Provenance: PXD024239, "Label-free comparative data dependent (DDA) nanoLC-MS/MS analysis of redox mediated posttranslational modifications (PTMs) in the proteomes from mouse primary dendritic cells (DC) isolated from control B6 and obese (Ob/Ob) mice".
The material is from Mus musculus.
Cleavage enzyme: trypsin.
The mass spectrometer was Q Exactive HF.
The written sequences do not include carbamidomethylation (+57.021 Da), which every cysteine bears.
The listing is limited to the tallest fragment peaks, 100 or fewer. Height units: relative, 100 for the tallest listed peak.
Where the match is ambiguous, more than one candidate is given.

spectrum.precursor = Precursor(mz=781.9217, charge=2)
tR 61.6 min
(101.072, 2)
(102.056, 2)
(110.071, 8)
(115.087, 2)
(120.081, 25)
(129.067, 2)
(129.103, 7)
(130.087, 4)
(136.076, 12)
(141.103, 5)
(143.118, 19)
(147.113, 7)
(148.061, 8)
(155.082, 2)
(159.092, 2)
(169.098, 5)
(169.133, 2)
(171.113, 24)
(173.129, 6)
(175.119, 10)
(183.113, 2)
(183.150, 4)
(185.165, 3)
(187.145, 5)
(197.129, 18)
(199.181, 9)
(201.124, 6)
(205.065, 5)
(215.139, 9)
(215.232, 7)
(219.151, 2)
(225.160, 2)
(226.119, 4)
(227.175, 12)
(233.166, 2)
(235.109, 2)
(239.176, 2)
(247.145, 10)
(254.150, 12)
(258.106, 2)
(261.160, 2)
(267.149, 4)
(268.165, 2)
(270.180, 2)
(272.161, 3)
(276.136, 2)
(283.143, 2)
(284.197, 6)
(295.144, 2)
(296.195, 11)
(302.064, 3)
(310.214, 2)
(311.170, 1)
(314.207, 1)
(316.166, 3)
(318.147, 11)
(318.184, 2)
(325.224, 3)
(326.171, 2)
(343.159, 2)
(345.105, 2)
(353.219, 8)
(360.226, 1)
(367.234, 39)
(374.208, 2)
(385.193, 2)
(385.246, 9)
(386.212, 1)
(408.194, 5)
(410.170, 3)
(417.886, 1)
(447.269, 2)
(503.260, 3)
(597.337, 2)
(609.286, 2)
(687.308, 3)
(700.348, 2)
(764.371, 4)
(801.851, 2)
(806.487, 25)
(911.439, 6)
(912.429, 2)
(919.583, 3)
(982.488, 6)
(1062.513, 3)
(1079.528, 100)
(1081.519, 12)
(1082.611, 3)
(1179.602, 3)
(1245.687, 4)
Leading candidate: AVITVPAFFNQAER (99%)
PTMs: none | Formula: C72H111N19O20 | Matched intensity: 55% | Bonds covered: 8 of 13 | From protein: Hypoxia up-regulated protein 1 (Hyou1, Q9JKR6) | Protein's organism: Mus musculus | Measured neutral mass: 1561.829 Da
Annotation: {"101.072": "imm. Q", "102.056": "imm. E", "120.081": "imm. F", "141.103": "internal PA-CO", "143.118": "a2+", "169.098": "internal PA", "169.133": "internal VP-CO", "171.113": "b2+", "173.129": "internal TV-CO", "175.119": "y1+", "183.113": "internal TV-H2O", "187.145": "internal IT-CO", "197.129": "internal VP", "201.124": "internal TV", "215.139": "internal IT", "267.149": "internal FF-CO", "268.165": "internal VPA", "284.197": "b3+", "295.144": "internal FF", "296.195": "internal VIT-H2O", "314.207": "internal VIT", "316.166": "internal PAF", "367.234": "b4-H2O+", "385.246": "b4+", "503.260": "y4+", "764.371": "y6+", "911.439": "y7+", "1079.528": "y9+"}